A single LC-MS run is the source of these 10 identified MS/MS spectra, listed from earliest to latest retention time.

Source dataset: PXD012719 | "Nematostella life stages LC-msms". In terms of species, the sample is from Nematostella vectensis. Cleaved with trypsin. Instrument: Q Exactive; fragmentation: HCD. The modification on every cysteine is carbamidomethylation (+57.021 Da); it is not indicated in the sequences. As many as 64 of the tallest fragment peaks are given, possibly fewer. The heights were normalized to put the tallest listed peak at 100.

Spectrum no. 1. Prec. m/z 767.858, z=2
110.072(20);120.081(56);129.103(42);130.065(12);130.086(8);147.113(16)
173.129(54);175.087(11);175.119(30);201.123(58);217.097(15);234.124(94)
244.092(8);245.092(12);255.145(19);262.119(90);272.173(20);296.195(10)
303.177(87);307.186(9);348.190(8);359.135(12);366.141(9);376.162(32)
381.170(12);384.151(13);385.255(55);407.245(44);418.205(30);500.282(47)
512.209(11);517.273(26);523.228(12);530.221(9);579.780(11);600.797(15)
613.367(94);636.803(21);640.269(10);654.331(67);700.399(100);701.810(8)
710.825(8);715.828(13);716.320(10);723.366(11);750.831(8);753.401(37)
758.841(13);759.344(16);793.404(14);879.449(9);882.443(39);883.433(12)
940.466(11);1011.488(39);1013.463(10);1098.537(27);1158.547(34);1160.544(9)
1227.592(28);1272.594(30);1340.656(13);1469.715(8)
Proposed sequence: NFNFEEVHVDGAR selected as M+1 (0.99)
Formula: C67H96N20O22
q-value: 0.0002
Fragment matches: {"110.072": "immonium H", "120.081": "immonium F", "175.119": "y1", "234.124": "a2", "244.092": "int(DGA)", "245.092": "b2-NH3", "262.119": "b2", "303.177": "y3", "359.135": "b3-NH3", "376.162": "b3", "418.205": "y4", "517.273": "y5", "523.228": "b4", "579.780": "y10++", "636.803": "y11++", "654.331": "y6", "753.401": "y7", "758.841": "parent-NH3++", "759.344": "parent-NH3++ M+1", "882.443": "y8", "1011.488": "y9", "1158.547": "y10", "1272.594": "y11"}

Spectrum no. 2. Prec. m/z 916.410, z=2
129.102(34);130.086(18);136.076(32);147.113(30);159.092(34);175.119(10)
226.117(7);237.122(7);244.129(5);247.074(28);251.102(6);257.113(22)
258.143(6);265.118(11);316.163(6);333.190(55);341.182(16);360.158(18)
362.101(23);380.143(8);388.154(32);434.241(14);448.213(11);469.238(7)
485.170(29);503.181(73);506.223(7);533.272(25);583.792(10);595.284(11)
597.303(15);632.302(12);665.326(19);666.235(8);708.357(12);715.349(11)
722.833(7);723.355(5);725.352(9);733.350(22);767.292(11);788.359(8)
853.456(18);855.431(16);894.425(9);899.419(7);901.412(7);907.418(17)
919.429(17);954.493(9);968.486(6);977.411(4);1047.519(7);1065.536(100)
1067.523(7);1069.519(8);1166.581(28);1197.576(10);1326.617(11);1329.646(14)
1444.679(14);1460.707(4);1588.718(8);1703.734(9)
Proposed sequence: [+27.9949]-IDMDYTPDKQYTWK (0.90)
Formula: C83H118N18O27S
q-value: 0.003
Fragment matches: {"129.102": "y1-H2O", "130.086": "y1-NH3", "136.076": "immonium Y", "147.113": "y1", "159.092": "immonium W", "237.122": "int(YT-CO)", "244.129": "int(DK)", "247.074": "int(DM)", "257.113": "b2", "265.118": "int(YT)", "316.163": "y2-NH3", "333.190": "y2", "341.182": "int(PDK)", "360.158": "a3", "362.101": "int(DMD)", "380.143": "int(DYT)", "388.154": "b3", "434.241": "y3", "469.238": "int(PDKQ)", "485.170": "b4-H2O", "503.181": "b4", "533.272": "y8++", "583.792": "y9++", "597.303": "y4", "632.302": "int(PDKQY)", "665.326": "y10++", "666.235": "b5", "722.833": "y11++", "725.352": "y5", "733.350": "int(PDKQYT)", "767.292": "b6", "788.359": "y12++", "853.456": "y6", "907.418": "parent-H2O++", "968.486": "y7", "1047.519": "y8-H2O", "1065.536": "y8", "1166.581": "y9", "1329.646": "y10", "1444.679": "y11"}

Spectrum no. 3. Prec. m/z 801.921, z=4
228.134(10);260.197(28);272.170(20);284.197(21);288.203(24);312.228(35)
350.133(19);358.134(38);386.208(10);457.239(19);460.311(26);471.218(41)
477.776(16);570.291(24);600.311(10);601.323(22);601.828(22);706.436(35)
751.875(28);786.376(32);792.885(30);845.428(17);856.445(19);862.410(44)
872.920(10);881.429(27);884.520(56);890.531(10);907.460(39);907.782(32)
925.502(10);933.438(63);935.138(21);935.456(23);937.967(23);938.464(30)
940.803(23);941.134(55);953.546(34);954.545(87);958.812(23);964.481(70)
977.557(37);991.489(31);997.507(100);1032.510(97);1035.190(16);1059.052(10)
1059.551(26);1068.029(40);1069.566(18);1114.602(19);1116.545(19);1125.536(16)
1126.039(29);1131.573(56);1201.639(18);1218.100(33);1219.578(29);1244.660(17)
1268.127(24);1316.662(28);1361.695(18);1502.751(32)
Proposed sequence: VLVATGQVGKDPYICVWDSHSTETVSILK selected as M+2 (0.98)
Formula: C143H228N36O45S
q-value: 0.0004
Fragment matches: {"260.197": "y2", "284.197": "int(LVA)", "312.228": "b3", "460.311": "y4", "601.323": "y11++", "601.828": "y11++ M+1", "751.875": "y13++", "792.885": "y14-NH3++", "845.428": "y22+++", "872.920": "y15-NH3++", "881.429": "y15++", "890.531": "y8", "937.967": "y16++", "938.464": "y16++ M+1", "940.803": "y25+++", "941.134": "y25+++ M+1", "964.481": "y26+++", "977.557": "y9", "997.507": "y27+++", "1035.190": "y28+++", "1068.029": "y18++", "1114.602": "y10", "1116.545": "y19-H2O++", "1125.536": "y19++", "1126.039": "y19++ M+1", "1201.639": "y11", "1218.100": "y21++", "1316.662": "y12", "1502.751": "y13"}

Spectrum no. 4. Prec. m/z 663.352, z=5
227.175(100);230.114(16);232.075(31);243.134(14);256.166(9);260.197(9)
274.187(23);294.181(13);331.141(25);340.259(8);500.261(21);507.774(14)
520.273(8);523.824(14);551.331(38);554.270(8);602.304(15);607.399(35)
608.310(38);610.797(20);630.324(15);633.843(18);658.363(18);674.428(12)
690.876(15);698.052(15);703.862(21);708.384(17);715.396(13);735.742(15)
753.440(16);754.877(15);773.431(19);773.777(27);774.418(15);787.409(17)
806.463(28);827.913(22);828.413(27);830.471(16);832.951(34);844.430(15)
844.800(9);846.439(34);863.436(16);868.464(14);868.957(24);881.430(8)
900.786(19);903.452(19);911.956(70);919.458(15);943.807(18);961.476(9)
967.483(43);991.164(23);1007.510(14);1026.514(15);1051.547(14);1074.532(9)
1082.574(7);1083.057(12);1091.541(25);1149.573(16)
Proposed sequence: ILIAAEYSGTKIEVPAFTFGKDNHTAEFLK selected as M+2 (0.99)
Formula: C154H236N36O45
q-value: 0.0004
Fragment matches: {"227.175": "b2", "243.134": "int(IE)", "256.166": "int(IAA)", "260.197": "y2", "340.259": "b3", "608.310": "y16+++", "630.324": "y11++", "703.862": "y12++", "708.384": "y6", "827.913": "y14++", "828.413": "y7-NH3", "846.439": "y23+++", "863.436": "y15++", "868.464": "b24+++", "900.786": "y24+++", "903.452": "y16-NH3++", "911.956": "y16++", "943.807": "y25+++", "961.476": "y17++", "967.483": "y26+++", "991.164": "y27+++", "1074.532": "y9", "1082.574": "y19++"}

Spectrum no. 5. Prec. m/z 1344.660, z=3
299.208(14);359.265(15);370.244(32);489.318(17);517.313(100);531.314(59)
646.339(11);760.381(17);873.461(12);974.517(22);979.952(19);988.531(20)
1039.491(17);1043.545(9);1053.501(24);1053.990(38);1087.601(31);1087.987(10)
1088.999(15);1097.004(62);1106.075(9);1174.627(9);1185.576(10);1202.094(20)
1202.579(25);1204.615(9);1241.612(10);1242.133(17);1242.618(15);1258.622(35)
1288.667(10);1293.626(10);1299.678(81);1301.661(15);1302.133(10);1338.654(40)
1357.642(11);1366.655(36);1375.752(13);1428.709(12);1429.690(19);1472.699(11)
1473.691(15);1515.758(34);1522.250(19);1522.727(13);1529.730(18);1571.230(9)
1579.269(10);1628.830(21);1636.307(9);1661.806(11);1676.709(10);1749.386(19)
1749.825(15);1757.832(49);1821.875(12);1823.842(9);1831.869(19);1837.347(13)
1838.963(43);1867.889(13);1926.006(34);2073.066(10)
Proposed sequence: KGIAFPTCISVNNCVCHFSPLLSEPDITLNDGDLVK selected as M+1 (0.99)
Formula: C176H280N46O56S3
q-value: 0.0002
Fragment matches: {"299.208": "b3", "359.265": "y3", "370.244": "b4", "489.318": "a5", "517.313": "b5", "531.314": "y5", "646.339": "y6", "760.381": "y7", "873.461": "y8", "974.517": "y9", "979.952": "b17++", "988.531": "b9", "1053.501": "b18++", "1087.601": "y10", "1087.987": "b19-H2O++", "1097.004": "b19++", "1174.627": "b11", "1185.576": "y21++", "1202.094": "b21++", "1258.622": "b22++", "1288.667": "b12", "1293.626": "b23-NH3++", "1299.678": "y12", "1302.133": "b23++", "1338.654": "parent-NH3+++", "1357.642": "b24-H2O++", "1366.655": "b24++", "1428.709": "y13", "1472.699": "b26++", "1515.758": "y14", "1522.250": "y27++", "1571.230": "b28-NH3++", "1628.830": "y15", "1636.307": "b29++", "1661.806": "b15", "1757.832": "y31++", "1821.875": "b16", "1838.963": "y17", "1926.006": "y18", "2073.066": "y19"}

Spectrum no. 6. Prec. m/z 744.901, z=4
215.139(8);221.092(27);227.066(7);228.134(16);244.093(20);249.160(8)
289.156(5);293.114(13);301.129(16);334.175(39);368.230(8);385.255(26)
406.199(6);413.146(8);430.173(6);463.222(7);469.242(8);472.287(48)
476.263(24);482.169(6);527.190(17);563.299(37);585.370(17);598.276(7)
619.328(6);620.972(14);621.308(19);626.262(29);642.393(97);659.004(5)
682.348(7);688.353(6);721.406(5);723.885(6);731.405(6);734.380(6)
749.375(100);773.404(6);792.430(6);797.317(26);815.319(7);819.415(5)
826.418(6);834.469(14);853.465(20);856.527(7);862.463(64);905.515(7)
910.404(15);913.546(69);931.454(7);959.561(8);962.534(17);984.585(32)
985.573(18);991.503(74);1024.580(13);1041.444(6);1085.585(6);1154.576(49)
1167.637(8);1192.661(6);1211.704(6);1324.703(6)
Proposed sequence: QDWNVGDIMVIKDHINLAGLTGLSPLR selected as M+1 (0.90)
Formula: C132H215N37O39S
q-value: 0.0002
Fragment matches: {"215.139": "int(LT)", "227.066": "b2-NH3", "228.134": "y4-NH3++", "244.093": "b2", "301.129": "int(WN)", "368.230": "y3-NH3", "385.255": "y3", "413.146": "b3-NH3", "430.173": "b3", "472.287": "y4", "527.190": "b4-NH3", "585.370": "y5", "626.262": "b5-NH3", "642.393": "y6", "688.353": "b18+++", "797.317": "b7-H2O", "815.319": "b7", "856.527": "y8", "910.404": "b8-H2O", "913.546": "y9", "931.454": "b16-NH3++", "984.585": "y10", "1024.580": "y19++", "1041.444": "b9-H2O", "1211.704": "y12"}

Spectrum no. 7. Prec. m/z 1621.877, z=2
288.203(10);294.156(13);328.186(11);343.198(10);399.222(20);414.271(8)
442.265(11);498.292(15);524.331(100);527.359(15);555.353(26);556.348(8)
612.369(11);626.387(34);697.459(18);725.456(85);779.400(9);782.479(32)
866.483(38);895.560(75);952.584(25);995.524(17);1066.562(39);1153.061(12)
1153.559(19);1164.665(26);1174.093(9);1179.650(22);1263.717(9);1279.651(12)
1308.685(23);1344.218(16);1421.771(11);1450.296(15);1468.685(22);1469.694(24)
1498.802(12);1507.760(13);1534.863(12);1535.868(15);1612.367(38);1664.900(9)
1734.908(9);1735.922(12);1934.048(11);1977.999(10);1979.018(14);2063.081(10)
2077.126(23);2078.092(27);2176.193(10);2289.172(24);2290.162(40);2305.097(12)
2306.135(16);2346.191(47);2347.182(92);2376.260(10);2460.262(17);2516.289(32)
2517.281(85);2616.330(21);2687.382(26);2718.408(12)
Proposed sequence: KVDVIAVGIGPDVN[+0.9840]EAELLEIAEGGLDHVIR selected as M+1 (0.90)
Formula: C143H237N37O48
Fragment matches: {"288.203": "y2", "328.186": "int(DVI)", "343.198": "b3", "399.222": "int(DVIA)", "414.271": "a4", "442.265": "b4", "524.331": "y4", "527.359": "a5", "555.353": "b5", "626.387": "b6", "697.459": "a7", "725.456": "b7", "782.479": "b8", "866.483": "y8", "895.560": "b9", "952.584": "b10", "995.524": "y9", "1066.562": "y10", "1164.665": "b12", "1174.093": "y22++", "1179.650": "y11", "1263.717": "b13", "1308.685": "y12", "1421.771": "y13", "1498.802": "y29-H2O++", "1534.863": "y14", "1535.868": "y14 M+1", "1612.367": "parent-H2O++", "1934.048": "b19", "1979.018": "y18", "2063.081": "b20", "2078.092": "y19", "2176.193": "b21", "2290.162": "y21", "2347.182": "y22", "2376.260": "b23", "2460.262": "y23", "2517.281": "y24", "2616.330": "y25", "2687.382": "y26", "2718.408": "b27"}

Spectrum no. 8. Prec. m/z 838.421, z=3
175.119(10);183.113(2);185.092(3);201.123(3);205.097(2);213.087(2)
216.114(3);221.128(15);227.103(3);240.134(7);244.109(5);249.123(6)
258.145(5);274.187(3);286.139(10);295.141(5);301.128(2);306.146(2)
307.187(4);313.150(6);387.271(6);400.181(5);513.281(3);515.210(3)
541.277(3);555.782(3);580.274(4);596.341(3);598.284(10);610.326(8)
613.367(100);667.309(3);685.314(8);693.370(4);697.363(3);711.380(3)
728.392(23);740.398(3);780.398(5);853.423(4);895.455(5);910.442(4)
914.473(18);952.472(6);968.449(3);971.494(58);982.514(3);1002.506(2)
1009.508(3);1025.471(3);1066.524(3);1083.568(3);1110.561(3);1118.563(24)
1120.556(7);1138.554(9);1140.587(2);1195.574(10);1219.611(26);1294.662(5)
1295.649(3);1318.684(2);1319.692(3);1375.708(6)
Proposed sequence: AVDPSQSPLGWGVTFGWDPELVR (0.99)
Formula: C116H169N29O34
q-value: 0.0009
Fragment matches: {"175.119": "y1", "183.113": "int(VT-H2O)", "185.092": "int(PS)", "201.123": "int(VT)", "205.097": "int(FG)", "213.087": "int(DP)", "216.114": "int(GW-CO)", "221.128": "int(TF-CO)", "227.103": "int(PE)", "244.109": "int(GW)", "249.123": "int(TF)", "258.145": "a3", "274.187": "y2", "286.139": "b3", "295.141": "int(PSQ-H2O)", "301.128": "int(GWG)", "306.146": "int(TFG)", "307.187": "y5++", "313.150": "int(PSQ)", "387.271": "y3", "400.181": "int(PSQS)", "580.274": "b6-H2O", "596.341": "y5-NH3", "598.284": "b6", "613.367": "y5", "667.309": "b7-H2O", "685.314": "b7", "728.392": "y6", "895.455": "b9", "914.473": "y7", "952.472": "b10", "971.494": "y8", "1110.561": "a11", "1118.563": "y9", "1138.554": "b11", "1195.574": "b12", "1219.611": "y10", "1318.684": "y11", "1319.692": "y11 M+1", "1375.708": "y12"}

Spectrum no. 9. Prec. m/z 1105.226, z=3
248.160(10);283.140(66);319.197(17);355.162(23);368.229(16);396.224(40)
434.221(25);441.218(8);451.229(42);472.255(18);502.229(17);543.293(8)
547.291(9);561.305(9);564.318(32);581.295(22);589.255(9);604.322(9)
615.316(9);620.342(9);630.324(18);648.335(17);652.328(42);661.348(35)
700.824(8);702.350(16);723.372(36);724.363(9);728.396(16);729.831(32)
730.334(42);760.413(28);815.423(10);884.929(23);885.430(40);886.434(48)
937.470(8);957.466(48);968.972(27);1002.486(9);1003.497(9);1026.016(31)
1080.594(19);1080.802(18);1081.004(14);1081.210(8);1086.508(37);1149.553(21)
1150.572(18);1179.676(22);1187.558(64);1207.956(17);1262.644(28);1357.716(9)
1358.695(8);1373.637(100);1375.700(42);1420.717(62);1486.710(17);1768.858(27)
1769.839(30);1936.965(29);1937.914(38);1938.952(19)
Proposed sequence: ATFGLASPQEFILPAPNAIWTEAYAAFDATK selected as M+2 (0.90); ATFGLASPQEFILPAPN[+0.9840]AIWTEAYAAFDATK selected as M+1 (0.10)
A deamidated peptide is hard to tell from a heavier isotope of the unmodified one.
Formula: C156H227N35O45
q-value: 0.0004
Fragment matches, assuming the first: {"248.160": "y2", "283.140": "int(APN)", "319.197": "y3", "355.162": "int(PQE)", "396.224": "int(PNAI)", "434.221": "y4", "451.229": "int(PAPNA)", "472.255": "b5-H2O", "502.229": "int(PQEF)", "543.293": "b6-H2O", "561.305": "b6", "581.295": "y5", "615.316": "int(PQEFI)", "620.342": "a7", "630.324": "b7-H2O", "648.335": "b7", "652.328": "y6", "723.372": "y7", "728.396": "int(PQEFIL)", "884.929": "y16++", "885.430": "y16++ M+1", "886.434": "y8", "957.466": "y9", "968.972": "y18++", "1002.486": "b10", "1003.497": "b10 M+1", "1086.508": "y10", "1149.553": "b11", "1187.558": "y11", "1262.644": "b12", "1357.716": "b13-H2O", "1358.695": "b13-NH3", "1373.637": "y12", "1486.710": "y13", "1768.858": "y16", "1936.965": "y18"}

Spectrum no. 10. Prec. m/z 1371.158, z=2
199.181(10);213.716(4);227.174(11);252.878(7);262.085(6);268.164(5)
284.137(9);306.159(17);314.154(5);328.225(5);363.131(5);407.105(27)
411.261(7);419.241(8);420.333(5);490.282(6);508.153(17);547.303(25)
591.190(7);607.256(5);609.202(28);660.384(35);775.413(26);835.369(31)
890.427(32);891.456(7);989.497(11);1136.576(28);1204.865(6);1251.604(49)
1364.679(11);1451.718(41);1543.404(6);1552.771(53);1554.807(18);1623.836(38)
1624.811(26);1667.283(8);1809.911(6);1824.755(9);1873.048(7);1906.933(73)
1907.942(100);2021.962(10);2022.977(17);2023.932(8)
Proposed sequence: IITTCMDPWATSIDFVDDLGAIMR (0.99)
Formula: C120H189N29O38S3
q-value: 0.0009
Fragment matches: {"199.181": "a2", "227.174": "b2", "262.085": "int(TC)", "284.137": "int(PW)", "306.159": "y2", "328.225": "b3", "363.131": "int(TTC)", "407.105": "int(CMD)", "411.261": "b4-H2O", "419.241": "y3", "490.282": "y4", "508.153": "int(TCMD)", "547.303": "y5", "660.384": "y6", "775.413": "y7", "835.369": "b7", "890.427": "y8", "989.497": "y9", "1136.576": "y10", "1251.604": "y11", "1364.679": "y12", "1451.718": "y13", "1552.771": "y14", "1809.911": "y16", "1906.933": "y17", "1907.942": "y17 M+1", "2021.962": "y18", "2022.977": "y18 M+1"}